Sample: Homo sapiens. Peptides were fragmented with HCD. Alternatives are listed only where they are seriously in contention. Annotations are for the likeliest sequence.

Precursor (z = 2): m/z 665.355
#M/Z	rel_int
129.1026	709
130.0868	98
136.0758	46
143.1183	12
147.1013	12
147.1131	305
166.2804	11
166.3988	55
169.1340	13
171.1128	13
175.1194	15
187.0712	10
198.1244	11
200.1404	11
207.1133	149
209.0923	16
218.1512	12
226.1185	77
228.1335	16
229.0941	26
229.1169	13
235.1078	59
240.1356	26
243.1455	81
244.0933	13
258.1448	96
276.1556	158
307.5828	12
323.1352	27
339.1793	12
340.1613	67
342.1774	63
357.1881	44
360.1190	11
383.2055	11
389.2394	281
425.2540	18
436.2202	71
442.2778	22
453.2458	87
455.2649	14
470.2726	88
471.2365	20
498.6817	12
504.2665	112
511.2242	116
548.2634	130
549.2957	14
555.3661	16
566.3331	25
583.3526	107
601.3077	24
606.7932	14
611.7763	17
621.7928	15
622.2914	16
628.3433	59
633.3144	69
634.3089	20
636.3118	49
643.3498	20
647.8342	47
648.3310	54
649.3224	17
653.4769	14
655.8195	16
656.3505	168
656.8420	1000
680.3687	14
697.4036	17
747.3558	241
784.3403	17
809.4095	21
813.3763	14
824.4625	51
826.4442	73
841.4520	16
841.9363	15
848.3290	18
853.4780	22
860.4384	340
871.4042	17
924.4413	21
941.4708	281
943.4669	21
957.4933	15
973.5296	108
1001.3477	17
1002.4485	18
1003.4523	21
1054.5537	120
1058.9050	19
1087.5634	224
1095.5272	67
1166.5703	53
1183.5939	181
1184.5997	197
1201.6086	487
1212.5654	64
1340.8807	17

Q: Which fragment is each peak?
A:
y1	147.11
y2	276.16
y3	389.24
y4	504.27
y5	633.31
y6	747.36
y7	860.44
y8	973.53
y9	1087.56
y10	1201.61
y10 2+	601.31
b2	243.15
b3	357.19
b4	470.27
b5	583.35
b6	697.40
b7	826.44
b8	941.47
b8 2+	471.24
b9	1054.55
b10	1183.59
y1-H2O	129.10
y1-NH3	130.09
y2-H2O	258.14
b2-NH3	226.12
b3-H2O	339.18
b3-NH3	340.16
b4-NH3	453.25
b5-NH3	566.33
b6-NH3	680.37
b7-NH3	809.41
b8-NH3	924.44
b10-NH3	1166.57
a4	442.28
a5	555.37
precursor-H2O 2+	656.35
precursor-NH3 2+	656.84
NL-CO internal	200.14
NL internal	228.13
NN internal	229.09
DL internal	229.12
NE internal	244.09
NNL internal	342.18
NNLL internal	455.26
b10 iso1	1184.60

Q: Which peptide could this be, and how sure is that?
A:
  KNNLLNEDLEK (secure)

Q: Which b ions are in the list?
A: b2, b3, b4, b5, b6, b7, b8, b9 and b10.